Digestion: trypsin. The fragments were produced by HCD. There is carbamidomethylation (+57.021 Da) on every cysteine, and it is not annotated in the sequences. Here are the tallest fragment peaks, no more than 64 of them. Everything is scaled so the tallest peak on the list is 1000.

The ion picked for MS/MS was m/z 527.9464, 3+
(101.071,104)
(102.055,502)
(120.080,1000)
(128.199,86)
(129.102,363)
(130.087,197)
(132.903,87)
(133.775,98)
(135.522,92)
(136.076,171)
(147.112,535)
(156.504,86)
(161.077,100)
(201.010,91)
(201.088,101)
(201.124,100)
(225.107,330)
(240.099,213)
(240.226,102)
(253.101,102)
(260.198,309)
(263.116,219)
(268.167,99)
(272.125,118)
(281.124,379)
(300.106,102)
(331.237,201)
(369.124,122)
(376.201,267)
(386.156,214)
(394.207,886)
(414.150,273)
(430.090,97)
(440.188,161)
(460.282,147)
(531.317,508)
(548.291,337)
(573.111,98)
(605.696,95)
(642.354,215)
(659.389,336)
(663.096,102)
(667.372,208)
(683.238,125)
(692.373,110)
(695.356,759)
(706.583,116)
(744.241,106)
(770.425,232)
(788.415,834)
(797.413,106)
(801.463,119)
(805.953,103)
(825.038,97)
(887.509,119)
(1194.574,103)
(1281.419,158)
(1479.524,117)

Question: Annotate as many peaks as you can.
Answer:
* 101.071 = immonium Q
* 102.055 = immonium E
* 120.080 = immonium F
* 129.102 = y1-H2O
* 130.087 = y1-NH3
* 147.112 = y1
* 201.088 = int AE
* 260.198 = y2
* 263.116 = b2-H2O
* 268.167 = int LPG
* 272.125 = int AEA
* 281.124 = b2
* 331.237 = y3
* 376.201 = b3-H2O
* 394.207 = b3
* 460.282 = y4
* 531.317 = y5
* 548.291 = b5
* 642.354 = y6-NH3
* 695.356 = b6
* 788.415 = y7

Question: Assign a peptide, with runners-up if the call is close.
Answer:
* [+42.0106]-THLPGFVEQAEALK - firm